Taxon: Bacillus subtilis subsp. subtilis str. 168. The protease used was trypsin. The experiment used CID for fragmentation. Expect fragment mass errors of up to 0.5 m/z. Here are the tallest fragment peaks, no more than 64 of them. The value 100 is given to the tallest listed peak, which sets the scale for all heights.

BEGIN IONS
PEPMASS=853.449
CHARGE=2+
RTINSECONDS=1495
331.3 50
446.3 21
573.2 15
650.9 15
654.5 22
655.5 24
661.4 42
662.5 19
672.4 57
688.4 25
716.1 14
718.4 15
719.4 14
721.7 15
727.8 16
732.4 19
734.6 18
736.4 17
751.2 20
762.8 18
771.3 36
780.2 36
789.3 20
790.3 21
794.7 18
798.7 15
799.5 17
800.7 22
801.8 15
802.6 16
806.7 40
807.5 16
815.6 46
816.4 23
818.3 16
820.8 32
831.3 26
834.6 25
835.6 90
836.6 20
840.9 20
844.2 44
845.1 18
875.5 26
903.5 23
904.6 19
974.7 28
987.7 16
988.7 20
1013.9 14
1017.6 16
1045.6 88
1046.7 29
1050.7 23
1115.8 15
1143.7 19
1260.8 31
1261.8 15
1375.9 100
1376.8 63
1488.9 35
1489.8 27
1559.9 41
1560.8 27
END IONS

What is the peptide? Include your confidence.
FSQEVQRVASQDLAK (prob. 99%)

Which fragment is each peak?
y3 = 331.3; y4 = 446.3; b5-H2O = 573.2; y6 = 661.4; y6 iso1 = 662.5; y12 2+ = 672.4; y7 = 732.4; y14 2+ = 780.2; y8 = 831.3; parent-H2O 2+ = 844.2; b7 = 875.5; b8 = 974.7; y9 = 987.7; b9 = 1045.6; b9 iso1 = 1046.7; y10 = 1115.8; b11 = 1260.8; b11 iso1 = 1261.8; b12 = 1375.9; b12 iso1 = 1376.8; b13 = 1488.9; b13 iso1 = 1489.8; b14 = 1559.9; b14 iso1 = 1560.8